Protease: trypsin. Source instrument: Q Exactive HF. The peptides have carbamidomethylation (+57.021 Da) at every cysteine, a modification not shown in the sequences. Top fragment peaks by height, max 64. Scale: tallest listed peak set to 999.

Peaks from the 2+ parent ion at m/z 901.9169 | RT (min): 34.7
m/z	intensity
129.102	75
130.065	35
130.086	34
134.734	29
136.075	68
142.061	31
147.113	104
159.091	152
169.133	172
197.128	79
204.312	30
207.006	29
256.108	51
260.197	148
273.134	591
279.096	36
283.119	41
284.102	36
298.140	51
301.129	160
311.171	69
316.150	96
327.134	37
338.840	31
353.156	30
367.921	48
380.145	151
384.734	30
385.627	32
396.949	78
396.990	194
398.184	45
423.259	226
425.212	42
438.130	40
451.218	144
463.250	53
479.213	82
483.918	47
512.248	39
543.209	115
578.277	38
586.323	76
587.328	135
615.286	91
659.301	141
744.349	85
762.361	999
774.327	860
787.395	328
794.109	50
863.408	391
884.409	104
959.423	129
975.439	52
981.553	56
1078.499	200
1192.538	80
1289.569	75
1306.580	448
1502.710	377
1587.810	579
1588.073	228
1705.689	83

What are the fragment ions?
ion	m/z
y(1) +K	147.11
y(4) +NTT	463.25
y(5) +D	578.28
y(7) +PS	762.36
y(8) +T	863.41
y(10) +SQ	1078.50
y(11) +N	1192.54
y(12) +N	1306.58
y(14) +PV	1502.71
b(2) +NW	301.13
b(3) +P	398.18
y(1)-H2O	129.10
y(1)-NH3	130.09
y(7)-H2O	744.35
y(12)-NH3	1289.57
b(2)-H2O	283.12
b(2)-NH3	284.10
a(2)	273.13
int. PV-CO	169.13
int. PV	197.13
int. PVN	311.17
int. PVNN	425.21
int. PVNNS	512.25
imm(W)	159.09

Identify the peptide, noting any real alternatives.
NWPVNNSQTPSDNTTK
Match probability: 99%

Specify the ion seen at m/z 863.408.
m/z 863.408 = y(8); the last 8 residues (TPSDNTTK), charge 1+.

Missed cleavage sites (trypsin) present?
The peptide contains none.

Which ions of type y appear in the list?
y1, y4, y5, y7, y8, y10, y11, y12 and y14.

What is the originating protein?
Coatomer subunit beta (A0A3Q0KKR9), residues 1007 to 1022.